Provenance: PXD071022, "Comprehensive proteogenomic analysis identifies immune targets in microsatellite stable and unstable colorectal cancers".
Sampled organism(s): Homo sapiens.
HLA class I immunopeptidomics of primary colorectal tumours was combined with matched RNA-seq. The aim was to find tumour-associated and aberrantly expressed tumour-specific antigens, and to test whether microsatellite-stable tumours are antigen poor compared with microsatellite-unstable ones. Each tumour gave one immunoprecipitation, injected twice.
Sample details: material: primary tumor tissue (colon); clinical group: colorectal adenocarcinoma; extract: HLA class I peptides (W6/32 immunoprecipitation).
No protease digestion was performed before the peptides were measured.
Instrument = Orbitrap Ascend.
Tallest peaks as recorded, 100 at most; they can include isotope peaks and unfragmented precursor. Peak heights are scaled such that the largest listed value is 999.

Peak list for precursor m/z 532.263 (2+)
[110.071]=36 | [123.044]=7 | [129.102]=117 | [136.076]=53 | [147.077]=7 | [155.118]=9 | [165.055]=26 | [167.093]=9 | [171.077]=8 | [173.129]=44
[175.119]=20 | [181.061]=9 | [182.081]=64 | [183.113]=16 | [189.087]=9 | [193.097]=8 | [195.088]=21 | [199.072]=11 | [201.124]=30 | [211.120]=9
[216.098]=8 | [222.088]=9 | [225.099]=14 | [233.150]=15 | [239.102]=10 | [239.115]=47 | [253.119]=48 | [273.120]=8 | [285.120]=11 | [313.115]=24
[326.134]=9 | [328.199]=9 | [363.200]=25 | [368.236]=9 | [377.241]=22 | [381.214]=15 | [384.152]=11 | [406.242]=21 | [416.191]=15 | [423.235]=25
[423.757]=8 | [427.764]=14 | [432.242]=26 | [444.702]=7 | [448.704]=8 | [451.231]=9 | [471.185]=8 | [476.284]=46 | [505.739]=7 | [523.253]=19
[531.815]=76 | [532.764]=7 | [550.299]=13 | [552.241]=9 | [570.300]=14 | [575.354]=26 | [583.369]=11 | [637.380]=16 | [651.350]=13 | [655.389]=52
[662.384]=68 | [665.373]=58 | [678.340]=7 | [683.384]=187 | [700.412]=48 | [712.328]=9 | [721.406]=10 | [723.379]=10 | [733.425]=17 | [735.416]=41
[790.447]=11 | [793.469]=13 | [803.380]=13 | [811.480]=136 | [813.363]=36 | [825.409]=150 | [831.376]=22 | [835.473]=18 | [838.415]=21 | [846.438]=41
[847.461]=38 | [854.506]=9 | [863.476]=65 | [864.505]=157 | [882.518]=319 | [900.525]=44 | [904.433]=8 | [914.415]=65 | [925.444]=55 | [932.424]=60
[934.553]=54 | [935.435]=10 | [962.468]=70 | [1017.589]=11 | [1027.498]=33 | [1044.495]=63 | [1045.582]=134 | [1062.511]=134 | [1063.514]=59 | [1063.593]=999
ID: THFRDSSTI (confidence 90%)
Molecular formula: C45H70N14O16; Intensity explained: 14%; Cleavages seen: 5 of 8; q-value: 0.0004; Taxon: Homo sapiens; Observed mass: 1062.511 Da
Peaks accounted for: y2 233.150, y6 678.340, y7 825.409, y8 962.468, b2 239.115, b7 831.376, b7 2+ 416.191, b8 932.424, b7-H2O 813.363, b8-H2O 914.415, a2 211.120, a7 803.380, a8 904.433, prec-H2O 2+ 523.253, prec 1063.514, imm(H) 110.071
Looks chimeric with: EVRQGLKAY, charge 2, m/z 532.30; its peaks: y1 182.081, y2 253.119, y3 381.214, b5 570.300, b6 683.384, b7 811.480, b8 882.518, y8 934.553